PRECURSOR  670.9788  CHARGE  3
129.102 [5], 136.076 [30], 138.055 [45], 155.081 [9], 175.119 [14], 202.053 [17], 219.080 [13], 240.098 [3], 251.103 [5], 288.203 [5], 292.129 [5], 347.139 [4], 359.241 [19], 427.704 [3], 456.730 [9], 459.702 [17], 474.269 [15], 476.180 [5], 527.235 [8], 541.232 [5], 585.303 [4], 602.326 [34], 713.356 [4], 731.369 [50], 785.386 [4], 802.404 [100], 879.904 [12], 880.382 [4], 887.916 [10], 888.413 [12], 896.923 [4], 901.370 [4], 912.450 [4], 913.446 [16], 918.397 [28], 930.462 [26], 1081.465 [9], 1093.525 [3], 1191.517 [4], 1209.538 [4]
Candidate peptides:
#1 AM(ox)QEKAQDYQAEQDALR - 99%
Molecular formula: C82H131N25O32S | Calculated mass: 2009.9113 Da | Matched intensity: 81% | From protein: Cilia- and flagella-associated protein 45 (CFAP45, Q9UL16) | Location: 374-390 | Species: Homo sapiens | Residues whose order the peaks leave open: A1-M2, K5-D8
Fragment ions:
175.119  y1
288.203  y2
359.241  y3
474.269  y4
602.326  y5
731.369  y6
802.404  y7
930.462  y8
1093.525  y9
896.923  y15 2+
219.080  b2
347.139  b3
476.180  b4
918.397  b8
459.702  b8 2+
1081.465  b9
541.232  b9 2+
585.303  y5-NH3
713.356  y6-H2O
785.386  y7-NH3
912.450  y8-H2O
913.446  y8-NH3
456.730  y8-H2O 2+
887.916  y15-H2O 2+
888.413  y15-NH3 2+
155.081  b2-CH4SO
901.370  b8-NH3
1191.517  b10-H2O
292.129  internal-YQ
136.076  imm Y

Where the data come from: The sample originates from Homo sapiens. The enzyme used for digestion was trypsin. Which fragmentation method? HCD.